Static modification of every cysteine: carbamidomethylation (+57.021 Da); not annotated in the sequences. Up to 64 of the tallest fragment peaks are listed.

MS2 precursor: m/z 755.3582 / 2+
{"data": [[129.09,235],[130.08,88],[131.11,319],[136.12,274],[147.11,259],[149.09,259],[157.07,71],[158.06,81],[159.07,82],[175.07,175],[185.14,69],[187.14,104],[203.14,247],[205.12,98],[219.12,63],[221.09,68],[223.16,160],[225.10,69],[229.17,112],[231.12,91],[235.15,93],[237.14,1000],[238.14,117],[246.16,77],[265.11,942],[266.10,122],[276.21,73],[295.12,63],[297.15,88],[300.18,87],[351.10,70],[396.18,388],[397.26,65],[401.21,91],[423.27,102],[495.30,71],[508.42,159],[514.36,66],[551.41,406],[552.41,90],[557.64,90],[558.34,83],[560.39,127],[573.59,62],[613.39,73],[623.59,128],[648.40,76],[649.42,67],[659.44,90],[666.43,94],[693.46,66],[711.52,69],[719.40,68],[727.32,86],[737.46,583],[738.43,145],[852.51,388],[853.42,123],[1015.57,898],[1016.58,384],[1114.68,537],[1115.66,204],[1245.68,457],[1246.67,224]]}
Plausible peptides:
#1 TYMVYDADKFTR (prob. 99%)
Modifications: none; Bond coverage: 10 of 11; From protein: DM10 domain-containing protein (Tb11.47.0006, Q387A9); Protein's organism: Trypanosoma brucei; Neutral mass: 1508.702 Da; Order taken from the database: T1-Y2
Peak identities: imm. Y (136.12) | y1 (175.07) | a2 (237.14) | b2 (265.11) | y2 (276.21) | b3 (396.18) | b3 isotope (397.26) | y3 (423.27) | b4 (495.30) | y8++ (508.42) | y4 (551.41) | y4 isotope (552.41) | y10++ (623.59) | y5-H2O (648.40) | y5 (666.43) | y6-H2O (719.40) | y6 (737.46) | y6 isotope (738.43) | y7 (852.51) | y7 isotope (853.42) | y8 (1015.57) | y8 isotope (1016.58) | y9 (1114.68) | y9 isotope (1115.66) | y10 (1245.68) | y10 isotope (1246.67)

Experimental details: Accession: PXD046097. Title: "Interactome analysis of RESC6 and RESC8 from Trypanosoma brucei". Biological source: Trypanosoma brucei. The sample: strain: procyclic form 29-13; material: mitochondrial extract; extract: streptavidin pulldown of biotinylated proteins; genotype: RESC8-TurboID, RESC14 RNAi. The peptides result from digestion with trypsin. Acquisition details: instrument Orbitrap Fusion Lumos, fragmentation HCD. Fragment tolerance: 0.5 m/z.